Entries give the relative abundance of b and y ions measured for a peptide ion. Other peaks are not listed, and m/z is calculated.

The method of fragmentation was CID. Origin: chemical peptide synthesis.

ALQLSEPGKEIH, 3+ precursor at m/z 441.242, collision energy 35
156.077 (7%) y1
185.128 (100%) b2
199.605 (2%) y3^2
269.161 (13%) y2
292.164 (2%) y5^2
313.187 (63%) b3
398.203 (9%) y3
405.211 (19%) y7^2
426.271 (32%) b4
462.761 (1%) b9^2
513.303 (7%) b5
526.298 (1%) y4
527.282 (6%) b10^2
583.320 (3%) y5
625.841 (10%) y11^2
642.346 (3%) b6
680.373 (15%) y6
739.398 (1%) b7
796.420 (1%) b8
809.415 (1%) y7
896.447 (3%) y8
924.515 (1%) b9
1009.531 (1%) y9
1053.557 (1%) b10

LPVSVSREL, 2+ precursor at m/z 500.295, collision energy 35
211.144 (12%) b2
261.145 (1%) y2
302.177 (1%) y5^2
310.213 (10%) b3
370.227 (1%) b7^2
395.227 (3%) y7^2
397.245 (4%) b4
417.246 (5%) y3
434.748 (20%) b8^2
443.753 (100%) y8^2
504.278 (7%) y4
583.345 (1%) b6
603.346 (18%) y5
690.378 (61%) y6
739.446 (3%) b7
789.446 (32%) y7
868.489 (2%) b8
886.499 (7%) y8

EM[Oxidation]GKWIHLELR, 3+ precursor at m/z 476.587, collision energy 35
144.605 (1%) y2^2
175.119 (1%) y1
209.126 (1%) y3^2
231.604 (1%) b4^2
265.668 (1%) y4^2
277.085 (1%) b2
288.203 (8%) y2
324.644 (1%) b5^2
334.107 (8%) b3
334.198 (8%) y5^2
381.186 (1%) b6^2
390.740 (2%) y6^2
417.246 (5%) y3
449.716 (100%) b7^2
462.202 (1%) b4
483.780 (6%) y7^2
506.258 (1%) b8^2
530.330 (13%) y4
547.827 (2%) y8^2
570.779 (2%) b9^2
576.338 (7%) y9^2
627.321 (1%) b10^2
648.281 (1%) b5
649.856 (1%) y10^2
667.389 (4%) y5
761.365 (1%) b6
780.473 (1%) y6
898.424 (1%) b7
966.552 (1%) y7